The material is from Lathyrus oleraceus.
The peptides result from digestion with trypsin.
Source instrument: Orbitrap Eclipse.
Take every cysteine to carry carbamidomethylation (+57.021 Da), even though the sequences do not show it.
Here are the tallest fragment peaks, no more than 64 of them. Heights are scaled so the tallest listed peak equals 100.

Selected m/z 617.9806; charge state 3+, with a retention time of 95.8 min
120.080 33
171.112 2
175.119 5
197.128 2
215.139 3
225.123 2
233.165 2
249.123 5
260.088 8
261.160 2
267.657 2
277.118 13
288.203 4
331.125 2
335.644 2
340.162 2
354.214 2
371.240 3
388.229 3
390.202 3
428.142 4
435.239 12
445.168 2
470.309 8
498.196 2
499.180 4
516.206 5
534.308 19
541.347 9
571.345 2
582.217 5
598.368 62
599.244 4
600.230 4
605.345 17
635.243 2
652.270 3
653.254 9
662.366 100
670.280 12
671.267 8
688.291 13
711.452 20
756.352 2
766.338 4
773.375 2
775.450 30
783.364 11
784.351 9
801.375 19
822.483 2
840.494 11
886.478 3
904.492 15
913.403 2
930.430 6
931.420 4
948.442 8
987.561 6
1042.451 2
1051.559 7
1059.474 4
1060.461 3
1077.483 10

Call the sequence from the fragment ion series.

A precursor at m/z 617.9806 with charge 3+ means a neutral mass of 1850.920 Da.

Starting from water plus a proton (19.018), the y series reads from the C-terminus:
y1 175.119: +156.101 = R
y2 288.203: +113.084 = L/I
y3 435.239: +147.036 = M(+15.99)
y4 534.308: +99.069 = V
y5 605.345: +71.037 = A
y6 662.366: +57.021 = G
y7 775.450: +113.084 = L/I
y8 904.492: +129.042 = E
y9 1051.559: +147.067 = F
Beyond the last y ion, up to the whole peptide (MH+): 800.37 = a gap of unknown composition

For the b series, read from the N-terminus and start from a proton (1.007):
b? 260.088: +259.081 = possibly C(+57.02) + V, or M + Q
b? 331.125: +71.037 = A
b? 445.168: +114.043 = N
b? 516.206: +71.038 = A
b? 688.291: +172.085 = possibly A + T
b? 801.375: +113.084 = L/I
b? 948.442: +147.067 = F
b? 1077.483: +129.041 = E

That gives [259.081]ANA[172.085]LFELGAVM[Oxidation]LR; these steps do not settle the rest. I and L are not distinguished.

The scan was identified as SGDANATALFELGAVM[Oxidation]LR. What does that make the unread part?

- SGD: calculated 259.080, observed 259.081
- TA: calculated 172.085, observed 172.085
The whole peptide comes to 1850.920 Da, against 1850.920 measured.

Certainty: 99%
Matched peaks: y1 (175.12) | y2 (288.20) | y3 (435.24) | y4 (534.31) | y4++ (267.66) | y5 (605.35) | y6 (662.37) | y7 (775.45) | y7++ (388.23) | y8 (904.49) | y9 (1051.56) | b3 (260.09) | b4 (331.13) | b5 (445.17) | b6 (516.21) | b8 (688.29) | b9 (801.38) | b10 (948.44) | b11 (1077.48) | y3-CH4SO (371.24) | y4-CH4SO (470.31) | y5-CH4SO (541.35) | y6-CH4SO (598.37) | y7-CH4SO (711.45) | y8-CH4SO (840.49) | y8-H2O (886.48) | y9-CH4SO (987.56) | b5-NH3 (428.14) | b6-H2O (498.20) | b6-NH3 (499.18) | b7-H2O (599.24) | b7-NH3 (600.23) | b8-H2O (670.28) | b8-NH3 (671.27) | b9-H2O (783.36) | b9-NH3 (784.35) | b10-H2O (930.43) | b10-NH3 (931.42) | b11-H2O (1059.47) | b11-NH3 (1060.46) | a9 (773.38) | int. LG (171.11) | int. LF-CO (233.17) | int. FE-CO (249.12) | int. LF (261.16) | int. FE (277.12) | int. LFE (390.20) | imm. F (120.08)